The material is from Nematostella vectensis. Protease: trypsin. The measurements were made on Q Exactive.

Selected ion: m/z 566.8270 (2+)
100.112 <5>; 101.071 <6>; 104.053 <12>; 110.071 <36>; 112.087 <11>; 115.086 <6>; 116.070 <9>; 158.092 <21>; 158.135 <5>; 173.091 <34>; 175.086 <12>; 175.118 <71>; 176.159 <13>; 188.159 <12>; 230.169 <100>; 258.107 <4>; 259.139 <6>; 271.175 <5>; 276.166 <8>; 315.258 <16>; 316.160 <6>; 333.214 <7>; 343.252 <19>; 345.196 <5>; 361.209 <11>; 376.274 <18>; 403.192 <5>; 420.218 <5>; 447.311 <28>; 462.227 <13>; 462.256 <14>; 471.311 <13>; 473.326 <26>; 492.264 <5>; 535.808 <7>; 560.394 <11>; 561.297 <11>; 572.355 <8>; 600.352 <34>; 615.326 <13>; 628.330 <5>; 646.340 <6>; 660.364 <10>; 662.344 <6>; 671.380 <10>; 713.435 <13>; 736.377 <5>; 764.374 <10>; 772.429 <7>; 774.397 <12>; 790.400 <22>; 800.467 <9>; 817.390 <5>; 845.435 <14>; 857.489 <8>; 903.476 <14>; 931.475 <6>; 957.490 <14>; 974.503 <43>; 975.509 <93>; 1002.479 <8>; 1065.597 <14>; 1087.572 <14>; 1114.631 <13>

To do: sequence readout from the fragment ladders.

With m/z 566.8270 and charge 2+, the precursor has a neutral mass of 1131.639 Da.

Beginning at water plus a proton (19.018), read the y ions from the C-terminus:
y1 175.118: +156.100 = R
y2 276.166: +101.048 = T
y4 420.218: +144.052 = a gap that could be G + S
y6 662.344: +242.126 = a gap that could be E + L/I
y7 790.400: +128.056 = Q
Gap between the last y ion and the whole peptide (MH+): 342.25 = L/I with the terminal +229.16

b series, reading in from the N-terminus, initial value a proton (1.007):
b1 343.252: +342.245 = L/I with the terminal +229.16
b2 471.311: +128.059 = Q
b3 600.352: +129.041 = E
b4 713.435: +113.083 = L/I
b5 800.467: +87.032 = S
b6 857.489: +57.022 = G
Gap from the last b ion to MH+ - H2O: 257.15 = a gap that could be R + T

Answer: the peptide is (tmt)-IQEISGTR, with calculated mass 1131.645 Da. Caveat: nothing in these steps tells L from I.

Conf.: 0.99
Peak assignments: y1 (175.118) | y2 (276.166) | y4 (420.218) | y6 (662.344) | y7 (790.400) | b1 (343.252) | b2 (471.311) | b3 (600.352) | b4 (713.435) | b5 (800.467) | b6 (857.489) | y1-NH3 (158.092) | y2-NH3 (259.139) | y3-NH3 (316.160) | y4-NH3 (403.192) | a1 (315.258) | a3 (572.355) | imm. Q (101.071) | imm. R-NH3 (112.087) | whole tag (230.169)